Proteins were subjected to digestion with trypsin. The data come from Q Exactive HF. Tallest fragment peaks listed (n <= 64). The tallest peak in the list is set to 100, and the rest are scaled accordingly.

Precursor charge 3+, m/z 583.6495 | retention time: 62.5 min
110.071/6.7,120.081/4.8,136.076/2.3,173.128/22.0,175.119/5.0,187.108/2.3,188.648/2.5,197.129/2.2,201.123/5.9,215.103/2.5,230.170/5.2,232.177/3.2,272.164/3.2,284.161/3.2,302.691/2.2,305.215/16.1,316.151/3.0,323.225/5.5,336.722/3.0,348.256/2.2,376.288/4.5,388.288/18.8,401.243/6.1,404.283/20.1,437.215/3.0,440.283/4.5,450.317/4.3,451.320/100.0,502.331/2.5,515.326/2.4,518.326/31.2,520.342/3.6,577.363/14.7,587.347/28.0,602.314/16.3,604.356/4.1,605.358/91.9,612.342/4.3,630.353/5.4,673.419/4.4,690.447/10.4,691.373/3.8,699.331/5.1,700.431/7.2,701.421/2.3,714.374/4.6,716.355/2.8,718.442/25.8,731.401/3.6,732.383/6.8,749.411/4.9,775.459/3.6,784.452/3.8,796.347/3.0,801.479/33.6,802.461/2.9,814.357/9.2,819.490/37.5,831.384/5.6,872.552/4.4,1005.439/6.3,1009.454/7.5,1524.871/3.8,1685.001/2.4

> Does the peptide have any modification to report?
Yes, a TMTpro tag on the N-terminus, trioxidation on C9 and a TMTpro tag on K10.

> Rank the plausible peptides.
{"[TMTpro]-VNSITVDNC[Trioxidation]K[TMTpro]": 0.90}

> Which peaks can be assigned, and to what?
451.32 → y1
605.36 → b3
819.49 → b5
801.48 → b5-H2O
518.33 → b2
587.35 → b3-H2O
718.44 → b4
173.13 → internal SI-CO
404.28 → b1
602.31 → y2
305.22 → tag ion
577.36 → a3
690.45 → a4
814.36 → y4-NH3
700.43 → b4-H2O
201.12 → internal SI
831.38 → y4
699.33 → y3-NH3
376.29 → a1
316.15 → internal TVD
802.46 → b5-NH3
716.36 → y3
215.10 → internal VD
187.11 → internal VD-CO
701.42 → b4-NH3

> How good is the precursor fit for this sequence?
The error is -0.3 ppm, given a calculated m/z of 583.6497.